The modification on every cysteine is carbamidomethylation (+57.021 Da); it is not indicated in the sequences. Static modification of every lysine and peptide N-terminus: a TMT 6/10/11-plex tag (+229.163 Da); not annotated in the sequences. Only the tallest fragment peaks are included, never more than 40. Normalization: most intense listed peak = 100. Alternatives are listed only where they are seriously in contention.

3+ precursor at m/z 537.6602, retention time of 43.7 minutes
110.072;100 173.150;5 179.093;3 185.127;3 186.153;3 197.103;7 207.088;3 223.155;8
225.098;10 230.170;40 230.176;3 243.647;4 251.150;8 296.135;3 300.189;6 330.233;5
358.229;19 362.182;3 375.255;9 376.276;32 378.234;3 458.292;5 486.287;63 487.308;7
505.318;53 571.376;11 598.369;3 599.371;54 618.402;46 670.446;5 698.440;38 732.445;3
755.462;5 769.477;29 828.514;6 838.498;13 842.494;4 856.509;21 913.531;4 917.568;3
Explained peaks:
- 376.276: y1
- 505.318: y2
- 618.402: y3
- 755.462: y4
- 378.234: y4(2+)
- 842.494: y5
- 913.531: y6
- 358.229: b1
- 486.287: b2
- 599.371: b3
- 698.440: b4
- 769.477: b5
- 856.509: b6
- 487.308: y2-H2O
- 838.498: b6-H2O
- 330.233: a1
- 458.292: a2
- 571.376: a3
- 670.446: a4
- 828.514: a6
- 197.103: internal-SH-CO
- 207.088: internal-SH-H2O
- 223.155: internal-HL-CO
- 225.098: internal-SH
- 251.150: internal-HL
- 296.135: internal-ASH
- 110.072: immonium H
- 230.170: intact tag
ID: QQLVASHLEK [almost certain]
Theoretical neutral mass: 1609.9557 Da | Precursor mass error: +1.9 ppm | Share of listed intensity explained: 93% | Backbone bonds with an ion: 9 of 9 | Neutral mass: 1609.959 Da | Residues the ladder does not order: none

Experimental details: organism=Homo sapiens. Sample conditions: run type: fraction series; material: cells; fraction: 5. Enzyme: trypsin. Acquisition: HCD on Q Exactive HF.